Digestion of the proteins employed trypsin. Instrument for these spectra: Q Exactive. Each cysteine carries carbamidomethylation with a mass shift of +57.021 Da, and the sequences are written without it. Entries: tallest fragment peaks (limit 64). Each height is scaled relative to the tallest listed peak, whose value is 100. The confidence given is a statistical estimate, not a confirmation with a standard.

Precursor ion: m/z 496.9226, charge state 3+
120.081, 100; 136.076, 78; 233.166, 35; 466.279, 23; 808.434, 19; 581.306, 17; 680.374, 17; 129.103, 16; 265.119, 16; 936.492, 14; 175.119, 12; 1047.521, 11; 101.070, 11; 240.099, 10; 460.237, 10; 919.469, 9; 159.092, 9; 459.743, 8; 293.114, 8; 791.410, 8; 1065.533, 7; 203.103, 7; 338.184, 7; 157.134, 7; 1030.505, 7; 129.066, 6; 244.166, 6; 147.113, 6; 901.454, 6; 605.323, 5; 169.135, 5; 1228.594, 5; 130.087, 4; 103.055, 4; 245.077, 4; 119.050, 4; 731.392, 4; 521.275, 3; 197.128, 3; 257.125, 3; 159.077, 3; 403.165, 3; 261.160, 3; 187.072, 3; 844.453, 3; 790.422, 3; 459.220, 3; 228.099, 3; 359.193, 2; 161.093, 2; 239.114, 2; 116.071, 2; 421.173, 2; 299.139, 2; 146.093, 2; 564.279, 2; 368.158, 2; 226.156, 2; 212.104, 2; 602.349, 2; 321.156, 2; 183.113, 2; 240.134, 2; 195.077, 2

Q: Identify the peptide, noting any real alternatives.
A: FIYEQQVDKYR
Estimated confidence: 99%

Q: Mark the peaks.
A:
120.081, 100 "Imm-F"; 136.076, 78 "Imm-Y"; 233.166, 35 "a2"; 466.279, 23 "y3"; 808.434, 19 "y6"; 581.306, 17 "y4"; 680.374, 17 "y5"; 129.103, 16 "n/a"; 265.119, 16 "int(YE-CO)"; 936.492, 14 "y7"; 175.119, 12 "y1"; 1047.521, 11 "y8-H2O"; 101.070, 11 "Imm-Q"; 240.099, 10 "n/a"; 460.237, 10 "y7-NH3++"; 919.469, 9 "y7-NH3"; 159.092, 9 "n/a"; 459.743, 8 "y7-H2O++"; 293.114, 8 "int(YE)"; 791.410, 8 "y6-NH3"; 1065.533, 7 "y8"; 203.103, 7 "n/a"; 338.184, 7 "y2"; 157.134, 7 "n/a"; 1030.505, 7 "n/a"; 129.066, 6 "n/a"; 244.166, 6 "n/a"; 147.113, 6 "n/a"; 901.454, 6 "n/a"; 605.323, 5 "n/a"; 169.135, 5 "n/a"; 1228.594, 5 "y9"; 130.087, 4 "n/a"; 103.055, 4 "n/a"; 245.077, 4 "n/a"; 119.050, 4 "n/a"; 731.392, 4 "n/a"; 521.275, 3 "n/a"; 197.128, 3 "n/a"; 257.125, 3 "int(QQ)"; 159.077, 3 "n/a"; 403.165, 3 "int(YEQ-H2O)"; 261.160, 3 "b2"; 187.072, 3 "n/a"; 844.453, 3 "n/a"; 790.422, 3 "y6-H2O"; 459.220, 3 "n/a"; 228.099, 3 "n/a"; 359.193, 2 "n/a"; 161.093, 2 "n/a"; 239.114, 2 "n/a"; 116.071, 2 "n/a"; 421.173, 2 "int(YEQ)"; 299.139, 2 "n/a"; 146.093, 2 "n/a"; 564.279, 2 "y4-NH3"; 368.158, 2 "n/a"; 226.156, 2 "n/a"; 212.104, 2 "n/a"; 602.349, 2 "n/a"; 321.156, 2 "y2-NH3"; 183.113, 2 "n/a"; 240.134, 2 "n/a"; 195.077, 2 "n/a"

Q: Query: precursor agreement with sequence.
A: Using the theoretical m/z of 496.9209, one obtains an error of +3.4 ppm.